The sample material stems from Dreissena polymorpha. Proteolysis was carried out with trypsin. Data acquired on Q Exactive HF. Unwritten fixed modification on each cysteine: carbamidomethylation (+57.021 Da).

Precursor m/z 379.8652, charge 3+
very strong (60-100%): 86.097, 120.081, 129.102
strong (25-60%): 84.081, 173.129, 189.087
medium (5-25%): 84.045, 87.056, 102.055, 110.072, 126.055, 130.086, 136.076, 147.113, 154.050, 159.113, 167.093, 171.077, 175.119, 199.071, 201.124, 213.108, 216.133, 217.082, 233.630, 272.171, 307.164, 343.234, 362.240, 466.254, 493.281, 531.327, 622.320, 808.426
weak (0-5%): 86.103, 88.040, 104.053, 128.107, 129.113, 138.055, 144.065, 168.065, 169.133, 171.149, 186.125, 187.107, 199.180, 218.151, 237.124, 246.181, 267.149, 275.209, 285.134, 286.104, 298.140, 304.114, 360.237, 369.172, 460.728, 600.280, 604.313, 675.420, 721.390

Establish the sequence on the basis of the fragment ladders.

At charge 3+, a precursor m/z of 379.8652 gives a neutral mass of 1136.574 Da.

y-ion ladder, read starting at the C-terminus, from H2O plus a proton (19.018):
y1 147.113: +128.095 = K
y2 275.209: +128.096 = K
y3 362.240: +87.031 = S
y4 493.281: +131.041 = M
y5 622.320: +129.039 = E
y6 721.390: +99.070 = V
y7 808.426: +87.036 = S
From the final y ion to the full peptide (MH+): 329.16 = a gap, left open

So far the sequence reads {329.16}SVEMSKK, with masses in place of the unread parts.

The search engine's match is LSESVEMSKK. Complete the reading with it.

- LSE: calculated 329.159, observed 329.16
Its calculated mass is 1136.575 Da, and the precursor gives 1136.574.

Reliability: 0.99
Marked peaks: 147.11 y1+, 275.21 y2+, 362.24 y3+, 493.28 y4+, 622.32 y5+, 721.39 y6+, 808.43 y7+, 201.12 b2+, 129.10 y1-H2O+, 130.09 y1-NH3+, 604.31 y5-H2O+, 460.73 y8-NH3++, 173.13 a2+, 286.10 internal SES-H2O, 304.11 internal SES, 84.05 imm(E-H2O), 84.08 imm(K-NH3), 86.10 imm(L/I), 102.06 imm(E), 104.05 imm(M)